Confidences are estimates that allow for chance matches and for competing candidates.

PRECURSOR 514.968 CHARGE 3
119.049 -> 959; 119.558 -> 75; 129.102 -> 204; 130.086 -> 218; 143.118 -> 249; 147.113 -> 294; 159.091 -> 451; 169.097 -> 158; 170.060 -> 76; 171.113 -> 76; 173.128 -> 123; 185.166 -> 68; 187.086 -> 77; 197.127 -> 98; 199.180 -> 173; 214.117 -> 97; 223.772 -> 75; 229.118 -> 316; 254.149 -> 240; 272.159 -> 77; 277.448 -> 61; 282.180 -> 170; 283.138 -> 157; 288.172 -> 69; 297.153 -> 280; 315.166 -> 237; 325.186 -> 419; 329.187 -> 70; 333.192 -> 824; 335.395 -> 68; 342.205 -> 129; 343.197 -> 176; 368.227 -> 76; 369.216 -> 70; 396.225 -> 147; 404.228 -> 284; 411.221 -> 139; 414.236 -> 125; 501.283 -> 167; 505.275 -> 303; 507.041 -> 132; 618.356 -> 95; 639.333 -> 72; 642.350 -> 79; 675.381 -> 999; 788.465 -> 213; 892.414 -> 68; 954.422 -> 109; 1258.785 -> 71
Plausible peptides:
  VNSIVELLGLTAWK [0.99]
Mods: none
Chemical formula: C72H119N17O20
Share of listed intensity explained: 63%
Backbone bonds with an ion: 10 of 13
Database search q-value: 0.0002
Protein: ABC transporter family protein (BG04_4814, A0A0B6AJS5)
Residues: 128-141
Taxon: Priestia megaterium
Observed mass: 1541.882 Da
Explained peaks: 675.381 -> y6, 333.192 -> y2, 159.091 -> imm. W, 229.118 -> int(VE), 505.275 -> y4, 147.113 -> y1, 404.228 -> y3, 297.153 -> int(NSI-H2O), 143.118 -> int(LG-CO), 254.149 -> int(GLT-H2O), 315.166 -> int(NSI), 130.086 -> y1-NH3, 788.465 -> y7, 129.102 -> y1-H2O, 343.197 -> int(GLTA), 283.138 -> b3-H2O, 396.225 -> b4-H2O, 414.236 -> b4, 214.117 -> b2, 618.356 -> y5, 642.350 -> b6, 272.159 -> int(GLT), 171.113 -> int(LG), 329.187 -> y6-H2O^2+

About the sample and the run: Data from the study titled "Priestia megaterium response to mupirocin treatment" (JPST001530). Material from Priestia megaterium NBRC 15308 = ATCC 14581 was analysed. Recorded for this sample: strain: NBRC 15308 (ATCC 14581). Digest: trypsin. MS used: Q Exactive.